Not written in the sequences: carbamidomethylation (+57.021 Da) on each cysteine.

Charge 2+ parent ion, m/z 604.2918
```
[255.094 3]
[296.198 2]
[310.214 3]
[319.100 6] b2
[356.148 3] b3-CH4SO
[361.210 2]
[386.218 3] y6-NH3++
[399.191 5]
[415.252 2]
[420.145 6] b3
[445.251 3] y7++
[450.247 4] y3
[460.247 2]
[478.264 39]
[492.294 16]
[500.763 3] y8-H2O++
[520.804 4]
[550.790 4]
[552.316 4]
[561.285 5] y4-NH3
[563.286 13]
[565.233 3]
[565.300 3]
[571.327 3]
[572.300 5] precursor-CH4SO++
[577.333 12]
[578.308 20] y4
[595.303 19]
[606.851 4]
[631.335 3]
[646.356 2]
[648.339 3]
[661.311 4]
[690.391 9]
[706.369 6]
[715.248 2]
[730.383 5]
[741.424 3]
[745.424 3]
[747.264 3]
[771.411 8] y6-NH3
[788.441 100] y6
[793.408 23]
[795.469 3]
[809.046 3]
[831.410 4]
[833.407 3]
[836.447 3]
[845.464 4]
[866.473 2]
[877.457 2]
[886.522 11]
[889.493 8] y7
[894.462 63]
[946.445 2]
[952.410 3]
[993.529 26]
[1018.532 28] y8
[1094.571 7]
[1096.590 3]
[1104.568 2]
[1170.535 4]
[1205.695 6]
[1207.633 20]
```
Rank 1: [+42.0106]-M[+15.9949]ETPLQFQR
Probability correct: 99%
Other possibilities: none
Error: -1.0 ppm
Cleavages seen: 5 of 8
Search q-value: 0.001

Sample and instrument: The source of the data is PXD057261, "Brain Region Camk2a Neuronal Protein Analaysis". Sampled organism(s): Mus musculus. Protein cleavage by trypsin. The experiment used timsTOF Pro as its mass spectrometer.